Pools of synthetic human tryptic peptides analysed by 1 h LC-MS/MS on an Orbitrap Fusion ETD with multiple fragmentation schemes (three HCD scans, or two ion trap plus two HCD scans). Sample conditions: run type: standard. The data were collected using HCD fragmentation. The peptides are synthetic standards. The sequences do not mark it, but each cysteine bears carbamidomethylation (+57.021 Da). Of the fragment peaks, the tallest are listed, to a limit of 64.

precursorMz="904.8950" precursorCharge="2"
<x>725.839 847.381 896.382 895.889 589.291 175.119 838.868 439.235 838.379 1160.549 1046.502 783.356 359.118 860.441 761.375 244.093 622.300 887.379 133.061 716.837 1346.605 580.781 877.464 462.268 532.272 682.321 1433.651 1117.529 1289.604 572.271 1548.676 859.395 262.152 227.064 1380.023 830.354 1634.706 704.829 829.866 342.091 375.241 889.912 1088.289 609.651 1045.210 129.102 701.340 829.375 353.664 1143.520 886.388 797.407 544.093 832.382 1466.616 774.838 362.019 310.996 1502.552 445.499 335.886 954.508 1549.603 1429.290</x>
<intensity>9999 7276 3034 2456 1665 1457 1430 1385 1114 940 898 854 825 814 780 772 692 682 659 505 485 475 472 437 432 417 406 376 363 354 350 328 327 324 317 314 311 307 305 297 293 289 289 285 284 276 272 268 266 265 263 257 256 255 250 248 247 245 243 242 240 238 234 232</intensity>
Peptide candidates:
  DQDSGENGEVRCSLSR, high
Formula: C68H113N25O31S
Intensity explained: 79%
Measured neutral mass: 1807.775 Da
Ions assigned: 175.119 is y1+, 227.064 is b2-NH3+, 244.093 is b2+, 262.152 is y2+, 342.091 is b3-NH3+, 359.118 is b3+, 375.241 is y3+, 462.268 is y4+, 532.272 is y9++, 580.781 is y10-NH3++, 589.291 is y10++, 622.300 is y5+, 682.321 is y12++, 716.837 is y13-H2O++, 725.839 is y13++, 761.375 is y6-NH3+, 774.838 is y14-NH3++, 783.356 is y14++, 838.379 is y15-H2O++, 838.868 is y15-NH3++, 847.381 is y15++, 860.441 is y7-NH3+, 877.464 is y7+, 895.889 is parent-H2O++, 896.382 is parent-NH3++, 1046.502 is y9-NH3+, 1160.549 is y10-NH3+, 1289.604 is y11-NH3+, 1346.605 is y12-NH3+, 1433.651 is y13-NH3+, 1548.676 is y14-NH3+